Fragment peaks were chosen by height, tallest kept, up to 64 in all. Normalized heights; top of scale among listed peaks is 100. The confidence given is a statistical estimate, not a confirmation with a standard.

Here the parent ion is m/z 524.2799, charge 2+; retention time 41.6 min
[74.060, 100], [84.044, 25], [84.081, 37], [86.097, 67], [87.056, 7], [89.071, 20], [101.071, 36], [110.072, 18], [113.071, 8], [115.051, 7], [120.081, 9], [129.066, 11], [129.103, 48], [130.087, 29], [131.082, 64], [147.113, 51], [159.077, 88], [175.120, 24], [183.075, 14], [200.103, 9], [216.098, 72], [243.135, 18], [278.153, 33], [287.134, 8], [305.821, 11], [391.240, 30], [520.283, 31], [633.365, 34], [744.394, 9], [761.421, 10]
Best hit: TGGAQIELMK (0.99)
Mods: none; Elemental formula: C44H78N12O15S; Share of listed intensity explained: 89%; Bonds covered: 8 of 9; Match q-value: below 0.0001; Observed mass: 1046.545 Da; Order taken from the database: T1-G2
Fragment matches: 74.060: a1, 84.044: imm E-H2O, 84.081: imm K-NH3, 86.097: imm L/I, 87.056: int. GG-CO, 101.071: imm Q, 115.051: int. GG, 129.066: int. GA, 129.103: y1-H2O, 130.087: y1-NH3, 131.082: a2, 147.113: y1, 159.077: b2, 200.103: int. AQ, 216.098: b3, 243.135: int. IE, 278.153: y2, 287.134: b4, 391.240: y3, 520.283: y4, 633.365: y5, 744.394: y6-NH3, 761.421: y6

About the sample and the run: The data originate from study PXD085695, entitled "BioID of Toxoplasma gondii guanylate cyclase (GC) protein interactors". Sample origin: Toxoplasma gondii RH. Proteins were digested with trypsin. Instrument: Q Exactive.